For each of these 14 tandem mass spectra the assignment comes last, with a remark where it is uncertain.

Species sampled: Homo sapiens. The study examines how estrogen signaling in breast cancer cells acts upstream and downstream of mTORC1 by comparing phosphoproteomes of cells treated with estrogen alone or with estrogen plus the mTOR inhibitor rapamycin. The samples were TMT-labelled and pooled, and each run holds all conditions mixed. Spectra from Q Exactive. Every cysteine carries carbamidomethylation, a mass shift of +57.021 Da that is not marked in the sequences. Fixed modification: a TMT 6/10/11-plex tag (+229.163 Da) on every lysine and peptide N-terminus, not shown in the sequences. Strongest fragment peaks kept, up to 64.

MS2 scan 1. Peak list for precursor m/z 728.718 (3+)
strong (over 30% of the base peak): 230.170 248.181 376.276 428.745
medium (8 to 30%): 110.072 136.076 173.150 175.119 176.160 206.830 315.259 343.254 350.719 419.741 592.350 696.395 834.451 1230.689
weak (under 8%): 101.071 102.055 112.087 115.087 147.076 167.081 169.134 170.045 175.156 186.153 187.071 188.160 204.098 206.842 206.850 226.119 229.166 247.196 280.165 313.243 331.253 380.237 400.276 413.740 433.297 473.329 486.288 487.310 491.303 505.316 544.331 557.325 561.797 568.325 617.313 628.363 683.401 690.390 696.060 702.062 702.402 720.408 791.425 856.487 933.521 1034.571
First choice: IGSGRSS(ph)PVTVNQTDK
How sure: good, 90%
Other contenders: IGSGRS(ph)SPVTVNQTDK [speculative, 10%]
Positional isomers that this scan does not fully resolve.
PTMs: phosphorylation on S7
Organism: Homo sapiens
Ions assigned, taking the likeliest candidate:
y1: 376.276
y2: 491.303
y3: 592.350
y4: 720.408
y5: 834.451
y6: 933.521
y7: 1034.571
y9: 1230.689
b1: 343.254
b2: 400.276
b3: 487.310
b4: 544.331
b5(2+): 350.719
y4-18: 702.402
b5-17: 683.401
b7-98: 856.487
b7-98(2+): 428.745
b10-18(2+): 617.313
a1: 315.259
parent-98(3+): 696.060
imm. Q: 101.071
imm. R-17: 112.087
tag ion: 230.170
parent-98(3+) isotope: 696.395

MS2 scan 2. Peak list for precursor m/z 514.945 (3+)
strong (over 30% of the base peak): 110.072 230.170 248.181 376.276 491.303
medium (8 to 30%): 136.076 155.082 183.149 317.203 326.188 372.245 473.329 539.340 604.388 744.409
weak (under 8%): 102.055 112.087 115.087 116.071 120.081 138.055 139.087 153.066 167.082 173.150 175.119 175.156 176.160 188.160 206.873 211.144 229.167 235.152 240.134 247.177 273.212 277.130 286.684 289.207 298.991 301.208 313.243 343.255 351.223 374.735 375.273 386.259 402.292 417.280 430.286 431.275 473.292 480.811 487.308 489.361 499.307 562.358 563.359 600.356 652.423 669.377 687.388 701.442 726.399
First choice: SIS(ph)TSGPLDK
How sure: tentative, 60%
Other contenders: SIST(ph)SGPLDK [speculative, 20%]; SISTS(ph)GPLDK [speculative, 15%]
Positional isomers that this scan does not fully resolve.
Organism: Homo sapiens
Ions assigned, taking the likeliest candidate:
y1: 376.276
y2: 491.303
y3: 604.388
y4: 701.442
y4(2+): 351.223
b1: 317.203
b2: 430.286
y2-18: 473.292
b3-98: 499.307
b4-98: 600.356
b5-98: 687.388
b6-98: 744.409
a1: 289.207
a2: 402.292
tag ion: 230.170

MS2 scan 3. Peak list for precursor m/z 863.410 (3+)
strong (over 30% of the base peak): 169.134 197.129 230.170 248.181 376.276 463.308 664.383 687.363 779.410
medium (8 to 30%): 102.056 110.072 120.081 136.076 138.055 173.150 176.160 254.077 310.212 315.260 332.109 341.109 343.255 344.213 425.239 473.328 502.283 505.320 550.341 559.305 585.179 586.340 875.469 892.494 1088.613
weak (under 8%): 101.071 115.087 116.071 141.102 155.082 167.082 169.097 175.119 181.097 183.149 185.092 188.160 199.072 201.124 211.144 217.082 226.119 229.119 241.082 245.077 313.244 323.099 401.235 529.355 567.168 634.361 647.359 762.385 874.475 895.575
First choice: NGTGQSS(ph)DSEDLPVLDNSSK
How sure: tentative, 45%
Other contenders: NGTGQS(ph)SDSEDLPVLDNSSK [speculative, 35%]; NGTGQSSDS(ph)EDLPVLDNSSK [speculative, 20%]
Positional isomers that this scan does not fully resolve.
Organism: Homo sapiens
Ions assigned, taking the likeliest candidate:
y1: 376.276
y2: 463.308
y3: 550.341
y4: 664.383
y5: 779.410
y6: 892.494
y8: 1088.613
b1: 344.213
b2: 401.235
b3: 502.283
b4: 559.305
b5: 687.363
y4-17: 647.359
y5-17: 762.385
y6-17: 875.469
int(LPV): 310.212
int(DSE): 332.109
int(DLPV): 425.239
imm. Q: 101.071
imm. E: 102.056
tag ion: 230.170

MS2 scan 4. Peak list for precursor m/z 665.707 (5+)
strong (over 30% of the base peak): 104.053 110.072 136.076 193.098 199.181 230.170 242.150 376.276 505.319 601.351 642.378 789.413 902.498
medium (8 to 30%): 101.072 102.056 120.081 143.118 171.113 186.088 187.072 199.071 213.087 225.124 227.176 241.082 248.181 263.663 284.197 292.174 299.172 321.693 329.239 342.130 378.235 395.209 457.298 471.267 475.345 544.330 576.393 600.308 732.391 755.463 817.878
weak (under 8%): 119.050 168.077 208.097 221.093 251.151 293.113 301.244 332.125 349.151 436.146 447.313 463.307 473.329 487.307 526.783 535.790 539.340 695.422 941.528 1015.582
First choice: VQSGMGLILQGYES(ph)GS(ph)EEEGEIHEK
How sure: fair, 70%
Other contenders: VQSGMGLILQGY(ph)ES(ph)GSEEEGEIHEK [speculative, 15%]; VQSGMGLILQGY(ph)ESGS(ph)EEEGEIHEK [speculative, 10%]
Positional isomers that this scan does not fully resolve.
Organism: Homo sapiens
Ions assigned, taking the likeliest candidate:
y1: 376.276
y2: 505.319
y3: 642.378
y3(2+): 321.693
y4: 755.463
y4(2+): 378.235
y6: 941.528
y6(2+): 471.267
y7(2+): 535.790
y8(2+): 600.308
b1: 329.239
b2: 457.298
b3: 544.330
b4: 601.351
b5: 732.391
b6: 789.413
b7: 902.498
b8: 1015.582
y2-18: 487.307
y7-18(2+): 526.783
a1: 301.244
int(GL-28): 143.118
int(GL): 171.113
int(QG): 186.088
int(EG): 187.072
int(GY-28): 193.098
int(LI-28): 199.181
int(GY): 221.093
int(LI): 227.176
int(LQ): 242.150
int(IH): 251.151
int(GLI): 284.197
int(YE): 293.113
int(LQG): 299.172
int(QGY): 349.151
imm. Q: 101.072
imm. E: 102.056
imm. M: 104.053
imm. H: 110.072
imm. Y: 136.076
tag ion: 230.170

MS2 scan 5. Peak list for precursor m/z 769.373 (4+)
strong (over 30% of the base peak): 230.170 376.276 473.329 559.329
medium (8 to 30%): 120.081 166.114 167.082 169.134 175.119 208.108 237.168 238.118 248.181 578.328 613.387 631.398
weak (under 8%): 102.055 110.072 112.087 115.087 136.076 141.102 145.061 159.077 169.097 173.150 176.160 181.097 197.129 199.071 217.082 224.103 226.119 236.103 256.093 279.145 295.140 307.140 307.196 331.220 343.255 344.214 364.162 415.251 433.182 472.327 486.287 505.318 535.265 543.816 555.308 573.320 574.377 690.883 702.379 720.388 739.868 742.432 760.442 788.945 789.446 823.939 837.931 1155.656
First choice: no peptide assigned

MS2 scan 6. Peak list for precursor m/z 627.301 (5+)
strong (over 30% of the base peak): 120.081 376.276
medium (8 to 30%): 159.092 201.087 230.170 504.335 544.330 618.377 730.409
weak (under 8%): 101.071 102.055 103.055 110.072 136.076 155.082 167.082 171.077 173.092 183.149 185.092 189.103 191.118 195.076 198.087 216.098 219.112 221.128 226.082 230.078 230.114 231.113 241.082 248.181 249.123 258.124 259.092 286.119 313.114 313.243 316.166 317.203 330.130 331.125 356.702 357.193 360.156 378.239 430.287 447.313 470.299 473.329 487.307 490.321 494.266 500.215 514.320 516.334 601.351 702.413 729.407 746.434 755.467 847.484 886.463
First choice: none found

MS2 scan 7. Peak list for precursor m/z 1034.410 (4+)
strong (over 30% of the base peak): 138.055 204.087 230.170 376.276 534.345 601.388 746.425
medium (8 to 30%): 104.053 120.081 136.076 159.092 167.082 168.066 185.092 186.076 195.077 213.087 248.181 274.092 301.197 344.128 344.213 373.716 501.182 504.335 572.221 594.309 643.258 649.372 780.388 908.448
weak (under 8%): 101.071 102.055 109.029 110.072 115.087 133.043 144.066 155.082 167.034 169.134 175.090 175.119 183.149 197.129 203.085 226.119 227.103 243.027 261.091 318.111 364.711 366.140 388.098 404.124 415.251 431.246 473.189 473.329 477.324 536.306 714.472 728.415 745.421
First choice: unassigned

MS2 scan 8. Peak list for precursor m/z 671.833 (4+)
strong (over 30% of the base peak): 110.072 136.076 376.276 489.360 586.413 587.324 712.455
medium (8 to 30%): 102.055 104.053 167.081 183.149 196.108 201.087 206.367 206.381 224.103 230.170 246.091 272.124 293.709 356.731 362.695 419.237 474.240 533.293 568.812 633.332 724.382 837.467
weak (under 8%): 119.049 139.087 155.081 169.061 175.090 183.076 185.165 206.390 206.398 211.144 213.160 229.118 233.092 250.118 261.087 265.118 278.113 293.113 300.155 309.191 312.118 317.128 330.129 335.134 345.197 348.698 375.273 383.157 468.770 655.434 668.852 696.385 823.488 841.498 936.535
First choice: no confident match

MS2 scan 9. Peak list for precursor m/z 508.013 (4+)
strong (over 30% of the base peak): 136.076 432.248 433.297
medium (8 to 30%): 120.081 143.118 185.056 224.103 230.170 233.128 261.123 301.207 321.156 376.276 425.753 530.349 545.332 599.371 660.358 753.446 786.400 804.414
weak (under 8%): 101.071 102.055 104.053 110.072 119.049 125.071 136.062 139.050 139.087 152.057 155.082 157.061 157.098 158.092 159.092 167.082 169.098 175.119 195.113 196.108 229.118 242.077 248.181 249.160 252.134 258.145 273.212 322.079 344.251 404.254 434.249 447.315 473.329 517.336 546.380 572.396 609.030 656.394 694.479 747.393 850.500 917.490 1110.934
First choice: unidentified

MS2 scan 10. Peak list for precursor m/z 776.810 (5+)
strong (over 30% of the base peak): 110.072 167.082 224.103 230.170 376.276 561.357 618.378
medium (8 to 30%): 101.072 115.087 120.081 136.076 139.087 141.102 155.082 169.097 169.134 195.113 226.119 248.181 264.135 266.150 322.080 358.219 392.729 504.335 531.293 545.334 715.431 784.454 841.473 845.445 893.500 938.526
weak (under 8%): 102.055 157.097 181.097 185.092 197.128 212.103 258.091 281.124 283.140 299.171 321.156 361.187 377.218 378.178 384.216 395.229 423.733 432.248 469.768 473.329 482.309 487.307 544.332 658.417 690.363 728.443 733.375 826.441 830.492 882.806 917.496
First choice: no reliable match

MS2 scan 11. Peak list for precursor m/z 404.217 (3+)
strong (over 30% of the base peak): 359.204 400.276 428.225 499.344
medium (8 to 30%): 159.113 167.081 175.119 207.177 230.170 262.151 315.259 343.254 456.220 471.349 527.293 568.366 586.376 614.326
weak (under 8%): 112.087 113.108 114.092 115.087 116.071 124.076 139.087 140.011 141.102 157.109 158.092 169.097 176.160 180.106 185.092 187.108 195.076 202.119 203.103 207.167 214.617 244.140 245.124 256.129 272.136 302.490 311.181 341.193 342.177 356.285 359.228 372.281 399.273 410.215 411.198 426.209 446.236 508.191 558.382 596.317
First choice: LGVSVS(ph)PSR
How sure: firm, 99%
PTMs: phosphorylation on S6
Organism: Homo sapiens
Ions assigned:
y1: 175.119
y2: 262.151
y3: 359.204
y3(2+): 180.106
b1: 343.254
b2: 400.276
b3: 499.344
b4: 586.376
y1-18: 157.109
y1-17: 158.092
y2-18: 244.140
y2-17: 245.124
y3-18: 341.193
y3-17: 342.177
y4-98: 428.225
y4-18: 508.191
y4-98(2+): 214.617
y5-98: 527.293
y6-98: 614.326
b4-18: 568.366
a1: 315.259
a2: 372.281
a3: 471.349
a4: 558.382
int(VS-28): 159.113
int(PS-18): 167.081
int(VS-18): 169.097
int(PS): 185.092
int(VS): 187.108
imm. R-17: 112.087
tag ion: 230.170

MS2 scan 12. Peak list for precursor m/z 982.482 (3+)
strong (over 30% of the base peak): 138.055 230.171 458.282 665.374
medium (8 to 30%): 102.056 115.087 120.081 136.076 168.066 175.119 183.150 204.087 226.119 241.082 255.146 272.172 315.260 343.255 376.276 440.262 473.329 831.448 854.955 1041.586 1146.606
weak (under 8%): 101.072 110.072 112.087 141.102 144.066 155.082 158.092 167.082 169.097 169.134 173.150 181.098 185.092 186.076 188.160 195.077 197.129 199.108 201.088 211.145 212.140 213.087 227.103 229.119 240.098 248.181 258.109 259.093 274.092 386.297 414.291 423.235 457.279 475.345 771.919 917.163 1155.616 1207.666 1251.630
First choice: none found

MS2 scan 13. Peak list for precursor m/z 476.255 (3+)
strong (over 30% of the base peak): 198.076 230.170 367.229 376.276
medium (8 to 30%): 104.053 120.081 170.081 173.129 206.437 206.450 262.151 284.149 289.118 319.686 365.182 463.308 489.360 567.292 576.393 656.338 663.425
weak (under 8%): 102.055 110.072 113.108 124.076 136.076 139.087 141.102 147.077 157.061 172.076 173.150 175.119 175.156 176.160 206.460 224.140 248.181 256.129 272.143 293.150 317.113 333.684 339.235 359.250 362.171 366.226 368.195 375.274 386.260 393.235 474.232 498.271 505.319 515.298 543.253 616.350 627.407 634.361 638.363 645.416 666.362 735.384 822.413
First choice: HMS(ph)VSSIK
How sure: firm, 99%
PTMs: phosphorylation on S3
Organism: Homo sapiens
Ions assigned:
y1: 376.276
y2: 489.360
y3: 576.393
y4: 663.425
b1: 367.229
b2: 498.271
y1-17: 359.250
y4-18: 645.416
b3-98: 567.292
b3-98(2+): 284.149
b4-98: 666.362
b4-98(2+): 333.684
a1: 339.235
imm. M: 104.053
imm. H: 110.072
tag ion: 230.170

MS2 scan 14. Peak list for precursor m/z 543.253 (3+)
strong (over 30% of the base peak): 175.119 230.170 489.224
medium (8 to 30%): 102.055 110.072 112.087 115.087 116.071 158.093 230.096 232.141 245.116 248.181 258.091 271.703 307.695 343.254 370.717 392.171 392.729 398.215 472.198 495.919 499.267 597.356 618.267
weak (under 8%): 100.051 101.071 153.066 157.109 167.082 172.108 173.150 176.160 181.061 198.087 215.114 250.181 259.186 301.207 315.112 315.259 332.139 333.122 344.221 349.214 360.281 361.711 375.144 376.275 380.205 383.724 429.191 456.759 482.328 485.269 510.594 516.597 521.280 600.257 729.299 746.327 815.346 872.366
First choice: IRDTS(ph)QEPCGR
How sure: tentative, 50%
Other contenders: IRDT(ph)SQEPCGR [tentative, 50%]
Positional isomers that this scan does not fully resolve.
Organism: Homo sapiens
Ions assigned, taking the likeliest candidate:
y1: 175.119
y2: 232.141
y3: 392.171
y4: 489.224
y4(2+): 245.116
y5: 618.267
y6: 746.327
b1: 343.254
b2(2+): 250.181
b3(2+): 307.695
y1-18: 157.109
y1-17: 158.093
y2-17: 215.114
y3-17: 375.144
y4-17: 472.198
y5-18: 600.257
y6-17: 729.299
y7-98: 815.346
b2-17: 482.328
b3-17: 597.356
b4-18(2+): 349.214
b5-98(2+): 392.729
b6-98(2+): 456.759
b7-98(2+): 521.280
a1: 315.259
parent-98(3+): 510.594
int(PC-28): 230.096
int(PC): 258.091
int(PCG): 315.112
imm. Q: 101.071
imm. E: 102.055
imm. R-17: 112.087
tag ion: 230.170